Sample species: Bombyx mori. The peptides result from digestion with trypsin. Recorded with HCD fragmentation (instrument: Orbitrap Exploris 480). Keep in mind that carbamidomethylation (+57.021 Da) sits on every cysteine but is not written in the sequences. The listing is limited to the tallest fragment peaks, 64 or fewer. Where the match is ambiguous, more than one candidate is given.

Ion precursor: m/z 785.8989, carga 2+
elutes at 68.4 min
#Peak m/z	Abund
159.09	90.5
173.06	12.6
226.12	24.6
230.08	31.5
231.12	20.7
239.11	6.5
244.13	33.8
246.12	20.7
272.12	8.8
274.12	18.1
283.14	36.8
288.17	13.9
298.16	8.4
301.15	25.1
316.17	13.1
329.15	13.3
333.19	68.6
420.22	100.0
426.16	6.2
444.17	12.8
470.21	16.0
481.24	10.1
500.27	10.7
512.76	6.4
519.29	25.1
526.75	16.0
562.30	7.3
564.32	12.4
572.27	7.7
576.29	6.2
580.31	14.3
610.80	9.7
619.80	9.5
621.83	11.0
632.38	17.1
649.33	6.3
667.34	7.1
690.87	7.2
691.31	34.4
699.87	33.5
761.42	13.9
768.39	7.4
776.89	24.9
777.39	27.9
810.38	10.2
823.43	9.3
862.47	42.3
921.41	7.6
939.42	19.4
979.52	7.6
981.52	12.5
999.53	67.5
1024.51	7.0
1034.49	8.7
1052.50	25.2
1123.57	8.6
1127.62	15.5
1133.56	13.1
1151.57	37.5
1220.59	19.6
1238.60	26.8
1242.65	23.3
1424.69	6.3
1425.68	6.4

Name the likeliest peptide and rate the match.
1) GDGVDKHTELVSWK | 99%

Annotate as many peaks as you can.
420.22 [y_3], 159.09 [imm. W], 333.19 [y_2], 999.53 [y_8], 862.47 [y_7], 1151.57 [b_11], 691.31 [b_7-H2O], 244.13 [internal-DK], 699.87 [y_12++], 230.08 [b_3], 777.39 [parent-H2O++ isotope], 1238.60 [b_12], 1052.50 [b_10], 519.29 [y_4], 301.15 [a_4], 776.89 [parent-H2O++], 1242.65 [y_10], 246.12 [internal-SW-CO], 1220.59 [b_12-H2O], 939.42 [b_9], 274.12 [internal-SW], 632.38 [y_5], 470.21 [b_9++], 526.75 [b_10++], 1127.62 [y_9], 761.42 [y_6], 329.15 [b_4], 316.17 [y_2-NH3], 1133.56 [b_11-H2O], 444.17 [b_5], 173.06 [b_2], 981.52 [y_8-H2O], 564.32 [y_9++], 621.83 [y_10++], 500.27 [y_8++], 810.38 [b_8], 481.24 [internal-HTEL], 610.80 [b_12-H2O++], 619.80 [b_12++], 272.12 [internal-DGV], 1034.49 [b_10-H2O], 1123.57 [a_11], 572.27 [b_6], 921.41 [b_9-H2O], 690.87 [y_12-H2O++], 1024.51 [a_10], 239.11 [internal-HT], 1425.68 [b_13 isotope], 1424.69 [b_13], 576.29 [b_11++], 426.16 [b_5-H2O]

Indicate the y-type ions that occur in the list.
y2, y3, y4, y5, y6, y7, y8, y9, y10 and y12.